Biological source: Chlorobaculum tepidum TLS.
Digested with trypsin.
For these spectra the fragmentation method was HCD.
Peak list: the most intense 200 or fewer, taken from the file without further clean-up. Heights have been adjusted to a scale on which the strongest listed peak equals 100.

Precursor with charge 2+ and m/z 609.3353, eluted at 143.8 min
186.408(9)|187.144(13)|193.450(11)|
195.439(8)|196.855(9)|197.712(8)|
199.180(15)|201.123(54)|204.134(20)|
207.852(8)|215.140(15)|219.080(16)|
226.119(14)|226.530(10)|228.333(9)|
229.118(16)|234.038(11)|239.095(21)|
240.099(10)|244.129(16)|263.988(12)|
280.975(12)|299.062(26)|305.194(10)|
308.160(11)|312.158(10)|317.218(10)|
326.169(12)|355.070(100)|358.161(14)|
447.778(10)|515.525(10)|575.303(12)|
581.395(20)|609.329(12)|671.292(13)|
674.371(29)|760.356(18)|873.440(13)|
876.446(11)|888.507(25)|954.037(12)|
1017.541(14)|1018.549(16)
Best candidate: SIETLVEEIGK 0.99
Share of listed intensity explained: 28%
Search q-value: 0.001
Observed mass: 1216.656 Da
Specificity: one end was not made by the enzyme
Annotated peaks: 201.123 = b2, 204.134 = y2, 312.158 = b3-H2O, 317.218 = y3, 358.161 = internal VEE, 575.303 = y5, 674.371 = y6, 888.507 = y8, 1017.541 = y9, 1018.549 = y9 13C